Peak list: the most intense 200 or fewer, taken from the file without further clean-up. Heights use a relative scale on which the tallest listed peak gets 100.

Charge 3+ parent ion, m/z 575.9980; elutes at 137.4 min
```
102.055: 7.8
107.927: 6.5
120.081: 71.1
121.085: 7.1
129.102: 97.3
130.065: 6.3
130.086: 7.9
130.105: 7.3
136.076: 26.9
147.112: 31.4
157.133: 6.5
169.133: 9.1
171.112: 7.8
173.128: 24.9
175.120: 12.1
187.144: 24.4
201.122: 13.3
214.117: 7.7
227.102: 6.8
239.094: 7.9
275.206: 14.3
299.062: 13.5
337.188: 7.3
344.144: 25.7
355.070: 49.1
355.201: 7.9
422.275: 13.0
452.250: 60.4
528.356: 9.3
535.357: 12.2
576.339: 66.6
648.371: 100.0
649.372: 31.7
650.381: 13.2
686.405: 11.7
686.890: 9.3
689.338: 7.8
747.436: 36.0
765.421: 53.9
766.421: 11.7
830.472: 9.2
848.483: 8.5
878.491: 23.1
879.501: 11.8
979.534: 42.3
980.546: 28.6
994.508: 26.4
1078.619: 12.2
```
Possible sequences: {"KPEPPVVTLDDLFKK": "99%"}
Elemental formula: C81H132N18O23
Calculated monoisotopic mass: 1724.9713 Da
Error: +0.5 ppm
Share of listed intensity explained: 69%
Bond coverage: 10 of 14
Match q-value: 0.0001
From protein: SAP domain containing protein (SHCRBa_024_F14_R_340, A0A059Q0D7)
Residues: 686-700
Order taken from the database: K1-E3, P5-V6
Peak assignments:
m/z 147.112: y1
m/z 275.206: y2
m/z 422.275: y3
m/z 535.357: y4
m/z 765.421: y6
m/z 878.491: y7
m/z 979.534: y8
m/z 1078.619: y9
m/z 686.405: y12++
m/z 355.201: b3
m/z 452.250: b4
m/z 648.371: b6
m/z 747.436: b7
m/z 848.483: b8
m/z 129.102: y1-H2O
m/z 130.086: y1-NH3
m/z 337.188: b3-H2O
m/z 830.472: b8-H2O
m/z 173.128: int VT-CO
m/z 201.122: int VT
m/z 227.102: int PE
m/z 344.144: int LDD
m/z 102.055: imm(E)
m/z 120.081: imm(F)
m/z 121.085: imm(F) isotope
m/z 130.105: y1-H2O isotope
m/z 649.372: b6 isotope
m/z 766.421: y6 isotope
m/z 879.501: y7 isotope

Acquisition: Digestion protease: trypsin. The instrument was Q Exactive.